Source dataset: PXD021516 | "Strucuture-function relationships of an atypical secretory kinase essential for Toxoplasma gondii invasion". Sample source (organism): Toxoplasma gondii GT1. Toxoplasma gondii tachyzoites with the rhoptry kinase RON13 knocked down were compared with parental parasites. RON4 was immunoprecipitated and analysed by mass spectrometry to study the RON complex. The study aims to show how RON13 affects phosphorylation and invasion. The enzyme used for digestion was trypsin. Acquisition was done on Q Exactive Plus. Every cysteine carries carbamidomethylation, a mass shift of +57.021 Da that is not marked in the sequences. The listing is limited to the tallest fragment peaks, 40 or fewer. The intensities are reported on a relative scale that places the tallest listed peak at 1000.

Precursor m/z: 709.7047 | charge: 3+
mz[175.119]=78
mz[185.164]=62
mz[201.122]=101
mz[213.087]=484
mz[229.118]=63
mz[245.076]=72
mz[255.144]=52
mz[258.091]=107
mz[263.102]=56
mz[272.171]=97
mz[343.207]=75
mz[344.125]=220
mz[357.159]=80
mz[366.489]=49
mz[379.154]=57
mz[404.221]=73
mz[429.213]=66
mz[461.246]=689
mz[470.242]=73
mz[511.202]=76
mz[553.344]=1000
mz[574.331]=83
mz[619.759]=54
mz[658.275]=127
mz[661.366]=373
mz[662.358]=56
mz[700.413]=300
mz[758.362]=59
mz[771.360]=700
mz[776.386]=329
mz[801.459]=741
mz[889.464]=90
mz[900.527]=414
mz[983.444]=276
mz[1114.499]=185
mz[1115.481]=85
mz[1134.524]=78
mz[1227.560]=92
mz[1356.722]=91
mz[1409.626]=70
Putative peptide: HMQNFIPDMLVTFPLAPR
Match confidence: 90%
Calculated monoisotopic mass: 2126.0805 Da
Error: +5.5 ppm
Matched intensity: 64%
Bonds covered: 11 of 17
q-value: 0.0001
Protein's organism: Toxoplasma gondii
Fragment annotation:
| m/z | ion |
|---|---|
| 175.119 | y1 |
| 272.171 | y2 |
| 343.207 | y3 |
| 553.344 | y5 |
| 700.413 | y6 |
| 801.459 | y7 |
| 900.527 | y8 |
| 1356.722 | y12 |
| 511.202 | b4 |
| 658.275 | b5 |
| 771.360 | b6 |
| 983.444 | b8 |
| 1227.560 | b10 |
| 255.144 | y2-NH3 |
| 379.154 | b3-H2O |
| 201.122 | int. VT |
| 213.087 | int. PD |
| 344.125 | int. PDM |
Probable co-eluting peptide: AASPCVLFFDELDSIGTQR (3+, m/z 709.35): y3 404.221, y4 461.246, y5 574.331, y7 776.386